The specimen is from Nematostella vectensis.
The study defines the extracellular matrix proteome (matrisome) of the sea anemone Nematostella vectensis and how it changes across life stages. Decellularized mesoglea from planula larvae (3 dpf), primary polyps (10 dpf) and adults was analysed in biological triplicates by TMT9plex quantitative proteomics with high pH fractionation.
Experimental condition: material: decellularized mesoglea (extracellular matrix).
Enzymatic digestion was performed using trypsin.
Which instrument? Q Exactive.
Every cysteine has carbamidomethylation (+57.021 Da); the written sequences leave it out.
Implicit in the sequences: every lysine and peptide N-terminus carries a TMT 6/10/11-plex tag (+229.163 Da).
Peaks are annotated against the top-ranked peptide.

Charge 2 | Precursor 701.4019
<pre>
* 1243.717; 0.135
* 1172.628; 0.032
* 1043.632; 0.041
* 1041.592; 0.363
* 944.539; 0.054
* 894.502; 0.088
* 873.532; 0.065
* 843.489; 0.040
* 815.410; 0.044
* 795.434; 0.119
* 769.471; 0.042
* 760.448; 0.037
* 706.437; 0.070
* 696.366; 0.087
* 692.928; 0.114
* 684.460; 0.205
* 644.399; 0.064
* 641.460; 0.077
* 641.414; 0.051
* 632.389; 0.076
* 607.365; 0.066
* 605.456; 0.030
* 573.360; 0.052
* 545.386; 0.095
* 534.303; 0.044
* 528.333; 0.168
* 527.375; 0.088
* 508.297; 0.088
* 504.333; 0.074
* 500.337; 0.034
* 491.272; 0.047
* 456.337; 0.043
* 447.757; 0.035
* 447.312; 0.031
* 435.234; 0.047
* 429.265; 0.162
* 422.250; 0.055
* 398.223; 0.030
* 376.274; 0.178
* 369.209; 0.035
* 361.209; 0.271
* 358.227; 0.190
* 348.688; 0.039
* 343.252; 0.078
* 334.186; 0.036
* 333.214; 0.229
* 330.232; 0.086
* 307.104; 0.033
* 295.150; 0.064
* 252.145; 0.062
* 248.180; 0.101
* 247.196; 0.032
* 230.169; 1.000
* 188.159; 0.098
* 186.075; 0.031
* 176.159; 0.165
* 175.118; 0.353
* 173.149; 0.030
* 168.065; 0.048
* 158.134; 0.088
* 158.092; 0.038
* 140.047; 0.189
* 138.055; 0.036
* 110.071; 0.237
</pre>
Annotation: 175.118 = y1, 508.297 = y4, 607.365 = y5, 706.437 = y6, 843.489 = y7, 422.250 = y7++, 944.539 = y8, 1041.592 = y9, 361.209 = b1, 696.366 = b4, 795.434 = b5, 398.223 = b5++, 894.502 = b6, 447.757 = b6++, 158.092 = y1-NH3, 295.150 = y2-NH3, 491.272 = y4-NH3, 333.214 = a1, 334.186 = int(PVH), 435.234 = int(PTHV), 534.303 = int(PTHVV), 110.071 = imm(H), 230.169 = intact tag
Rank 1: MPTHVVPVHR, probability 99%
Mass error: -1.5 ppm; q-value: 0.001; Neutral mass: 1400.789 Da; Residues the ladder does not order: P7-H9